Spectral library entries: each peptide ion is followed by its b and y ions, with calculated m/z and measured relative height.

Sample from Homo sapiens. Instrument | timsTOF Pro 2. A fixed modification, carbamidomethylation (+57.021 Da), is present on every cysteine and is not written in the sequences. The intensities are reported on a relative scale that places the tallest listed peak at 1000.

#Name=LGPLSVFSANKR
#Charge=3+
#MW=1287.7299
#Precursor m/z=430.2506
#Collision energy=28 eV
MZ | abundance | ion
--- | --- | ---
722.394 | 1000 | y6
821.463 | 628 | y7
559.819 | 319 | y10^2
454.751 | 307 | y8^2
575.326 | 284 | y5
417.257 | 263 | y3
511.293 | 259 | y9^2
361.701 | 243 | y6^2
303.214 | 236 | y2
268.166 | 233 | b3
908.495 | 231 | y8
411.235 | 229 | y7^2
488.294 | 194 | y4
288.167 | 192 | y5^2
244.651 | 180 | y4^2
872.488 | 162 | b9
1021.579 | 104 | y9
588.330 | 23 | y11^2

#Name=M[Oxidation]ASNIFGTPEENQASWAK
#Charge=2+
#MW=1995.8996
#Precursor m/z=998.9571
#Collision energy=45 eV
MZ | abundance | ion
--- | --- | ---
533.239 | 1000 | b5
838.376 | 640 | b8
306.112 | 557 | b3
933.442 | 513 | y8
804.400 | 482 | y7
1260.585 | 382 | y11
680.307 | 364 | b6
491.261 | 360 | y4
404.229 | 355 | y3
562.298 | 329 | y5
1317.607 | 329 | y12
1691.802 | 316 | y15
420.155 | 294 | b4
1064.472 | 290 | b10
1159.538 | 246 | y10
737.329 | 232 | b7
1464.675 | 175 | y13
219.080 | 39 | b2
1062.485 | 39 | y9
1193.514 | 39 | b11

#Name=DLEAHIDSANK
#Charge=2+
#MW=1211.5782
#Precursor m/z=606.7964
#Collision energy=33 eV
MZ | abundance | ion
--- | --- | ---
1066.480 | 1000 | b10
784.395 | 684 | y7
419.225 | 583 | y4
952.437 | 417 | b9
881.400 | 388 | b8
984.474 | 353 | y9
647.336 | 345 | y6
855.432 | 309 | y8
679.341 | 259 | b6
332.193 | 201 | y3

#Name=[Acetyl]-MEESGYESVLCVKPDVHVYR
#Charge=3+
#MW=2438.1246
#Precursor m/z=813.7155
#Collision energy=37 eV
MZ | abundance | ion
--- | --- | ---
1004.501 | 1000 | y17^2
960.985 | 562 | y16^2
432.144 | 415 | b3
850.943 | 377 | y14^2
437.251 | 339 | y3
338.182 | 307 | y2
786.422 | 307 | y13^2
788.405 | 300 | y6
443.233 | 284 | y7^2
1385.736 | 268 | y11
1133.544 | 262 | y19^2
673.378 | 259 | y5
303.101 | 252 | b2
636.830 | 252 | y10^2
693.372 | 243 | y11^2
576.197 | 236 | b5
1069.023 | 233 | y18^2
932.475 | 211 | y15^2
742.906 | 204 | y12^2
1013.553 | 204 | y8
868.303 | 198 | b7
955.335 | 198 | b8
507.280 | 195 | y8^2
739.260 | 188 | b6
574.310 | 147 | y4
1167.487 | 137 | b10
885.458 | 121 | y7
1112.621 | 86 | y9
519.176 | 80 | b4

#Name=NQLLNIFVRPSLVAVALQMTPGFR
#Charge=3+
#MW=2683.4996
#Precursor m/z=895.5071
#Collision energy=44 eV
MZ | abundance | ion
--- | --- | ---
949.492 | 1000 | y8
469.277 | 931 | b4
356.193 | 756 | b3
747.943 | 737 | b13^2
1165.164 | 638 | y21^2
696.404 | 625 | b6
871.990 | 619 | y16^2
577.309 | 612 | y5
1020.530 | 600 | y9
995.059 | 594 | y18^2
475.250 | 569 | y8^2
783.462 | 556 | b14^2
925.057 | 544 | b17^2
1108.622 | 494 | y20^2
476.262 | 488 | y4
708.350 | 488 | y6
836.408 | 475 | y7
868.515 | 475 | b16^2
1098.642 | 456 | b9
921.525 | 450 | y17^2
243.109 | 425 | b2
832.996 | 400 | b15^2
942.541 | 363 | b8
549.825 | 356 | b9^2
1051.601 | 344 | y19^2
583.320 | 306 | b5
1221.706 | 231 | y22^2
1190.635 | 219 | y11
1289.703 | 144 | y12
379.209 | 62 | y3

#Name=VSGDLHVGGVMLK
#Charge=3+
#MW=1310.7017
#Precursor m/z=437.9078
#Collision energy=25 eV
MZ | abundance | ion
--- | --- | ---
563.308 | 1000 | y11^2
606.824 | 914 | y12^2
604.349 | 907 | y6
822.410 | 685 | b9
477.284 | 648 | y9^2
391.237 | 636 | y3
840.476 | 531 | y8
609.299 | 457 | b6
703.417 | 290 | y7

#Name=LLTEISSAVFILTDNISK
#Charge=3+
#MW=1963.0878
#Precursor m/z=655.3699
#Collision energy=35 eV
MZ | abundance | ion
--- | --- | ---
461.272 | 1000 | y4
452.261 | 961 | y8^2
790.430 | 627 | y7
677.346 | 618 | y6
815.451 | 549 | b8
914.519 | 549 | b9
570.350 | 510 | b5
1050.583 | 451 | y9
903.515 | 373 | y8

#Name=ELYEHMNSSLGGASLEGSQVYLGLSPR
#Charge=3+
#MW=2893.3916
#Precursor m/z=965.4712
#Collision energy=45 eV
MZ | abundance | ion
--- | --- | ---
359.204 | 1000 | y3
1045.478 | 534 | b20^2
805.457 | 510 | y7
653.344 | 490 | y12^2
642.393 | 427 | y6
738.825 | 387 | b14^2
529.309 | 309 | y5
1418.764 | 299 | y13
902.484 | 294 | y18^2
803.339 | 289 | b6
1261.552 | 284 | b11
1176.637 | 279 | y11
1091.446 | 186 | b9
1305.680 | 147 | y12
1476.642 | 123 | b14
904.525 | 108 | y8